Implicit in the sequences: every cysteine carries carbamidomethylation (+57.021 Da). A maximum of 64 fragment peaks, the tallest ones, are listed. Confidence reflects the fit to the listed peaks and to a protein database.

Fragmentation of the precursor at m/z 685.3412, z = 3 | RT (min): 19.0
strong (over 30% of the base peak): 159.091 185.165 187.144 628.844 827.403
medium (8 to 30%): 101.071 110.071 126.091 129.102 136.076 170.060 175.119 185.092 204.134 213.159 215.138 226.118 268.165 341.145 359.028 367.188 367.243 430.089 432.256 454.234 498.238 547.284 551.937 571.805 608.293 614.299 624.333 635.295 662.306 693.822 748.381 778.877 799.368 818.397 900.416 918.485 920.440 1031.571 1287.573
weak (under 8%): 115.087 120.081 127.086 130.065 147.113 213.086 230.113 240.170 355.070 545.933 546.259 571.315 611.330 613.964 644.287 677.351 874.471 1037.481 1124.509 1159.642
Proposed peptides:
#1 TLWPK(+42.01)VYSHTHDDGTVR (0.99)
PTMs: acetylation on K5
Calculated mass: 2053.0017 Da
Mass error: +0.0 ppm
Protein's organism: Streptomyces coelicolor
Peaks accounted for: {"imm. H": 110.071, "imm. K(ac)-NH3": 126.091, "imm. Y": 136.076, "imm. W": 159.091, "y1": 175.119, "a2": 187.144, "b2": 215.138, "int. PK(+42.01)-CO": 240.170, "int. PK(+42.01)": 268.165, "y4": 432.256, "y5": 547.284, "y14+++": 551.937, "y15+++": 613.964, "y15+++ isotope": 614.299, "y11++": 644.287, "y6": 662.306, "y12++": 693.822, "y13++": 778.877, "y7": 799.368, "y14-H2O++": 818.397, "y14++": 827.403, "y8": 900.416, "y15++": 920.440, "y9": 1037.481, "y10": 1124.509, "y11": 1287.573}

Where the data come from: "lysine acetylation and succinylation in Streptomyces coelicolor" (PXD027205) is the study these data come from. Organism: Streptomyces coelicolor. Experimental condition: strain: M145; material: mycelium cells; medium: TSB with 50 mM glucose; time: log phase, 2 days. Protein cleavage by trypsin. The instrument in this experiment was Q Exactive HF-X; ions were fragmented by HCD.